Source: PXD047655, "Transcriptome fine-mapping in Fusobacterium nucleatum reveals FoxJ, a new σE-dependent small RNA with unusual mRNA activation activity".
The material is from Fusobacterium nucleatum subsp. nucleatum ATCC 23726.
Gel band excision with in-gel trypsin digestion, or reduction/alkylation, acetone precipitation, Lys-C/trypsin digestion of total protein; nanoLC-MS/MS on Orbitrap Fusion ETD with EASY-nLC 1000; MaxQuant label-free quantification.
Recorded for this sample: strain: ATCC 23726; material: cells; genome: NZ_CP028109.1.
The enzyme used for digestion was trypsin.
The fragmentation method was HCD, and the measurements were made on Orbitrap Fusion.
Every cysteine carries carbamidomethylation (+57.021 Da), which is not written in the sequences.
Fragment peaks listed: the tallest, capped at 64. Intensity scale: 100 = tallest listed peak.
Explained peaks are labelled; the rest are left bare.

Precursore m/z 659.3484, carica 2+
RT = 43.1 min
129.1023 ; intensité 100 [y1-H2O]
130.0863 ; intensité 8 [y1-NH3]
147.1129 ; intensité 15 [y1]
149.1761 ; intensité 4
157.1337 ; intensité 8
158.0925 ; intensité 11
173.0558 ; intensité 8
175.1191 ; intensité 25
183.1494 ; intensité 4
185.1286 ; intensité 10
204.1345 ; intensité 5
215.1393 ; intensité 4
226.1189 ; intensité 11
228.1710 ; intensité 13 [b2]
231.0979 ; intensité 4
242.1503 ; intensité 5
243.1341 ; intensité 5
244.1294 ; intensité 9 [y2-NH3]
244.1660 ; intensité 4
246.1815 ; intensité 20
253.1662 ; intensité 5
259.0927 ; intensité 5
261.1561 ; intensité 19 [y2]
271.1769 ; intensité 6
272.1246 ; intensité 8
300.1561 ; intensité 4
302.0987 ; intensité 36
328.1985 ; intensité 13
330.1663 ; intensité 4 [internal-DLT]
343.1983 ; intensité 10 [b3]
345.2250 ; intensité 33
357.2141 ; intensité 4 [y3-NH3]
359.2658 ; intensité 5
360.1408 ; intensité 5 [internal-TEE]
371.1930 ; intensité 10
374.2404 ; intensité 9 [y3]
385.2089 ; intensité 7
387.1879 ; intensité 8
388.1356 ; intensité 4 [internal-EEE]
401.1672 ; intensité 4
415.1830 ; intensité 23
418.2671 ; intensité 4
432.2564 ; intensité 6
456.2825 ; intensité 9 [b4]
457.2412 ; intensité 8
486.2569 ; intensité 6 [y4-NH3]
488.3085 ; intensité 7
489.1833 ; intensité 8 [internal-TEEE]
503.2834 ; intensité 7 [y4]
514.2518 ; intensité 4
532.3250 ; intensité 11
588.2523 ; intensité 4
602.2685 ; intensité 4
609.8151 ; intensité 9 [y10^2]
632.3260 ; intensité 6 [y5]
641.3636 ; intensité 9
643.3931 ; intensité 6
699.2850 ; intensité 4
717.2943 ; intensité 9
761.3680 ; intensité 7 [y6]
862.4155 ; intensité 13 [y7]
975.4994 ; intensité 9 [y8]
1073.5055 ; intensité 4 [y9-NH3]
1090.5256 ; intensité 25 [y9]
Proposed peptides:
1. VKDLTEEEINK (confident)
Calculated monoisotopic mass: 1316.6824 Da
Mass error: -0.1 ppm
Explained intensity: 45%
Bonds covered: 10 of 10
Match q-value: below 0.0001
From protein: Small ribosomal subunit protein uS13 (rpsM, Q8RE41)
Residues the ladder does not order: none